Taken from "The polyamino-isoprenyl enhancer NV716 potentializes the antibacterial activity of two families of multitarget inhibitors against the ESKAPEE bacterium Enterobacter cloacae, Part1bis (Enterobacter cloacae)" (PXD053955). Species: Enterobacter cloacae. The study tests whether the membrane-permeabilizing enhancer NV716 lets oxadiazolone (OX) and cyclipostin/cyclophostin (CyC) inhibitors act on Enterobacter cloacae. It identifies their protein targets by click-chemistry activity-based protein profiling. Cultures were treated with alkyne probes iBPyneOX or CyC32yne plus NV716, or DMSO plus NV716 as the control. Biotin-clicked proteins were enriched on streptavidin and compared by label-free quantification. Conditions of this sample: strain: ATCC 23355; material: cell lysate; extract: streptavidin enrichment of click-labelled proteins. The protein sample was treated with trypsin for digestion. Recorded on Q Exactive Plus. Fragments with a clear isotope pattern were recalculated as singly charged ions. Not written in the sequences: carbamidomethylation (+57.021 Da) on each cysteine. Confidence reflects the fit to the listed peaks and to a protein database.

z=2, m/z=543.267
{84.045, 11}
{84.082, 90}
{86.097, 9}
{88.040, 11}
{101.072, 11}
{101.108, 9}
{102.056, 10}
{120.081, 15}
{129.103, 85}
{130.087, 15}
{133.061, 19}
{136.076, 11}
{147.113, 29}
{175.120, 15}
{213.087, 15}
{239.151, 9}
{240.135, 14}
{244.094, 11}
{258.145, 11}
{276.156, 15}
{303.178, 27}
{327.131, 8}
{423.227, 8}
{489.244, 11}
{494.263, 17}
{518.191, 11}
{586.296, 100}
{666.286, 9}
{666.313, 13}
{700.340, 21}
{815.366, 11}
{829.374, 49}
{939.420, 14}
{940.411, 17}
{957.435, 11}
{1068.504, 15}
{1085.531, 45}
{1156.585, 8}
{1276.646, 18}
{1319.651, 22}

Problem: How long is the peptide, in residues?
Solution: 9 residues in total.

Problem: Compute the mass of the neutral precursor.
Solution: The value is 1084.519 Da, the product of (m/z − 1.00728) and 2.

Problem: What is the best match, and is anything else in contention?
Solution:
1. KQYGDAFEK (prob. 99%)

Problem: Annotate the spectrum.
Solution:
  84.082 immonium K-NH3
  129.103 y1-H2O
  829.374 y7
  1085.531 precursor
  147.113 y1
  494.263 y4
  940.411 y8-NH3
  120.081 immonium F
  130.087 y1-NH3
  276.156 y2
  939.420 b8
  240.135 b2-NH3
  666.313 y6
  136.076 immonium Y
  244.094 int(GDA)
  957.435 y8
  101.072 immonium Q
  258.145 y2-H2O
  88.040 immonium D
  84.045 immonium E-H2O
  102.056 immonium E
  239.151 b2-H2O
  101.108 a1
  423.227 y3

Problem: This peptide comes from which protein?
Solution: Dihydrolipoyllysine-residue succinyltransferase component of 2-oxoglutarate dehydrogenase complex (odhB, A0A7H8UJ59), residues 221 to 229; the same sequence is also encoded elsewhere (other genes: 4).

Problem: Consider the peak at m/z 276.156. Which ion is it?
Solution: m/z 276.156 is assigned as y2, that is, the last 2 residues (EK), charge 1+.

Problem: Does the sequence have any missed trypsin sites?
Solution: 1 missed: after K1.

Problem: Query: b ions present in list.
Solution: b8.